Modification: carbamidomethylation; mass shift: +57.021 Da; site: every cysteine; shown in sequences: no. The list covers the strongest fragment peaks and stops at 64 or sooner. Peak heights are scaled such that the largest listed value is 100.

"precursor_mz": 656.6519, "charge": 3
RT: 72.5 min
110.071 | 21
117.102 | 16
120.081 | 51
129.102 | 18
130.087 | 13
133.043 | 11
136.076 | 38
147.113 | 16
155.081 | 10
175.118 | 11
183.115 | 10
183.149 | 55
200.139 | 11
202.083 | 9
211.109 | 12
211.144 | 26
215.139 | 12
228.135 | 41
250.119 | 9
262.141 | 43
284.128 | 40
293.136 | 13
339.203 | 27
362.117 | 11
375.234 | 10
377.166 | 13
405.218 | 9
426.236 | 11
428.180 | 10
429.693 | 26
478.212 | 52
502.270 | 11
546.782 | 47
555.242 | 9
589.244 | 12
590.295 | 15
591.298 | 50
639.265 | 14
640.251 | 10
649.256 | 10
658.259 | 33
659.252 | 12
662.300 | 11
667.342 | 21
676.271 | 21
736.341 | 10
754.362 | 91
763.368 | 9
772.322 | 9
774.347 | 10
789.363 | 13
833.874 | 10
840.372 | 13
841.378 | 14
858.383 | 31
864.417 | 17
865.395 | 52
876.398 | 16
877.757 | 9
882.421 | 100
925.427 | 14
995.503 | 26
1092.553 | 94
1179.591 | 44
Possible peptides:
#1 VQSNCSLSPIQYLTDDK (secure)
Chemical formula: C83H134N22O31S | Calculated mass: 1966.9306 Da | Precursor error: +1.7 ppm | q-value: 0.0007 | Order not fixed by the main ion series: V1-Q2, S3-C5
Peak labels: y1-18 = 129.102, y1-17 = 130.087, imm. C(cam) = 133.043, imm. Y = 136.076, y1 = 147.113, int(PI-28) = 183.149, a2 = 200.139, int(SN) = 202.083, b2-17 = 211.109, int(PI) = 211.144, int(LT) = 215.139, b2 = 228.135, y2 = 262.141, int(PIQ) = 339.203, y3 = 377.166, int(SPIQ) = 426.236, y4 = 478.212, int(PIQY) = 502.270, y9(2+) = 546.782, b5 = 589.244, y10(2+) = 590.295, y5 = 591.298, b6-18 = 658.259, b6-17 = 659.252, b6 = 676.271, y6-18 = 736.341, y6 = 754.362, b7-17 = 772.322, b7 = 789.363, b8-18 = 858.383, y7-18 = 864.417, y7-17 = 865.395, b8 = 876.398, y7 = 882.421, y8 = 995.503, y9 = 1092.553, y10 = 1179.591

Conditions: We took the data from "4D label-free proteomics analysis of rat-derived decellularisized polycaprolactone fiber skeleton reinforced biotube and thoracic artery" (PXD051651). The sample comes from Rattus norvegicus. Experimental condition: material: decellularized polycaprolactone fiber reinforced biotube. For digestion, trypsin was used. Fragmentation was carried out by HCD, with Orbitrap Fusion as the instrument.